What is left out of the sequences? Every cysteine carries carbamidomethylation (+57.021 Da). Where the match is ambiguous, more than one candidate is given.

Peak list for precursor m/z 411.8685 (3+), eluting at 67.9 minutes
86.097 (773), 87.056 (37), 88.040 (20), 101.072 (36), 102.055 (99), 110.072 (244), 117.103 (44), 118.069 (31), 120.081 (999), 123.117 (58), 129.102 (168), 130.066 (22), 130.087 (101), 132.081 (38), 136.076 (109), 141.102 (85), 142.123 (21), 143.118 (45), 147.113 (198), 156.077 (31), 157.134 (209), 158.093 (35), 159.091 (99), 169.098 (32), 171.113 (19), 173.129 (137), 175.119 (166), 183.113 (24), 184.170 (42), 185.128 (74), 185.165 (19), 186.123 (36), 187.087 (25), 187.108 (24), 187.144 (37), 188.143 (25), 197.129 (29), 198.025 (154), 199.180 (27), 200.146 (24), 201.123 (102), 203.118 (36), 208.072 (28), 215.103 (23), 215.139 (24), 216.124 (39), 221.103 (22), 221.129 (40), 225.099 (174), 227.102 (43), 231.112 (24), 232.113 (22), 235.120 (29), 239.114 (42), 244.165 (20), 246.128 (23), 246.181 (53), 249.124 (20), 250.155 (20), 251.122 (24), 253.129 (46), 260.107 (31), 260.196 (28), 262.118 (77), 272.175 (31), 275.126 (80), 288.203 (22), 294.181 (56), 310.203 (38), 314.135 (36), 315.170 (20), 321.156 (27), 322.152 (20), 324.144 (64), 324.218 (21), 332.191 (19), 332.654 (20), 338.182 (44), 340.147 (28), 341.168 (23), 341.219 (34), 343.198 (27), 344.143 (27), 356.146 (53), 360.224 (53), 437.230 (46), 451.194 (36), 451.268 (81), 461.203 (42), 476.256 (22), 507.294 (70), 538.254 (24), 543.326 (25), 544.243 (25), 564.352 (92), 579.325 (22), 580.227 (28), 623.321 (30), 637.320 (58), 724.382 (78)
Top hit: SHPEEFFNVK
Reliability: 99%
Calculated mass: 1232.5826 Da | Mass error: +0.9 ppm | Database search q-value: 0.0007 | From protein: Activator of Hsp90 ATPase homolog 1-like protein (C18A11.1, Q18070) | Taxon: Caenorhabditis elegans | Observed mass: 1232.584 Da | Residues whose order the peaks leave open: S1-H2, E5-F6
Ion assignments:
* 87.056 = imm. N
* 102.055 = imm. E
* 110.072 = imm. H
* 120.081 = imm. F
* 129.102 = y1-H2O
* 130.087 = y1-NH3
* 147.113 = y1
* 225.099 = b2
* 246.181 = y2
* 322.152 = b3
* 343.198 = y3-NH3
* 356.146 = internal PEE
* 360.224 = y3
* 451.194 = b4
* 507.294 = y4
* 544.243 = b9^2

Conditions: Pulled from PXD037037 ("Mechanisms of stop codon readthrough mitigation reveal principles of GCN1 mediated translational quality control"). Species in the dataset: Caenorhabditis elegans and Homo sapiens. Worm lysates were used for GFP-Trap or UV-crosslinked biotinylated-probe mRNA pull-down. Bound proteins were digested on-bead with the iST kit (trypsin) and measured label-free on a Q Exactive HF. The digesting enzyme was trypsin. The instrument was Q Exactive HF, and the fragmentation method was HCD.